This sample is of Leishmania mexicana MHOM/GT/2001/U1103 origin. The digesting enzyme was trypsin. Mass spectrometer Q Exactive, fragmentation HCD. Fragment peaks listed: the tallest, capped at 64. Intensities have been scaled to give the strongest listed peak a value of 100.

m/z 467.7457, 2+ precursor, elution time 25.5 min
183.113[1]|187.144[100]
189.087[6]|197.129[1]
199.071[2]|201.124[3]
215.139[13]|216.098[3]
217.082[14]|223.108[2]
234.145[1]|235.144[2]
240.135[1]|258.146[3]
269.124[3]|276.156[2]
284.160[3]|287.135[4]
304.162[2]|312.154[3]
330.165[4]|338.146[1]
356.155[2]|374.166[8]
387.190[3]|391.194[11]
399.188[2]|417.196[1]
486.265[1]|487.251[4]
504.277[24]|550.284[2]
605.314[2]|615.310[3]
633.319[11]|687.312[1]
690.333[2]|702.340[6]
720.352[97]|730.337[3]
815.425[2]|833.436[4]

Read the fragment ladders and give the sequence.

The precursor at m/z 467.7457, charge 2+, has a neutral mass of 933.477 Da.

y fragments, read from the C-terminus, starting with one water and one proton (19.018):
y2 304.162: +285.144 = a mass that would fit E + R, or V + W
y3 391.194: +87.032 = S
y4 504.277: +113.083 = L/I
y5 633.319: +129.042 = E
y6 720.352: +87.033 = S
y7 833.436: +113.084 = L/I
From the last y ion to the whole peptide (MH+): 101.05 = T

The steps fix TLSELS<gap 285.144>, where a mass stands for residues that they leave open. L is written for L/I.

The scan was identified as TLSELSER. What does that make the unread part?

The gap of 285.144 is ER, calculated 285.144.
Total: 933.477 Da calculated, 933.477 Da from the precursor.

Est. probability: 99%
Peaks accounted for: 304.16 y2, 391.19 y3, 504.28 y4, 633.32 y5, 720.35 y6, 833.44 y7, 215.14 b2, 287.14 y2-17, 374.17 y3-17, 486.27 y4-18, 487.25 y4-17, 615.31 y5-18, 702.34 y6-18, 815.43 y7-18, 197.13 b2-18, 284.16 b3-18, 187.14 a2, 183.11 internal LS-18, 189.09 internal SE-28, 199.07 internal SE-18, 201.12 internal LS, 217.08 internal SE, 312.15 internal LSE-18, 330.17 internal LSE, 417.20 internal SELS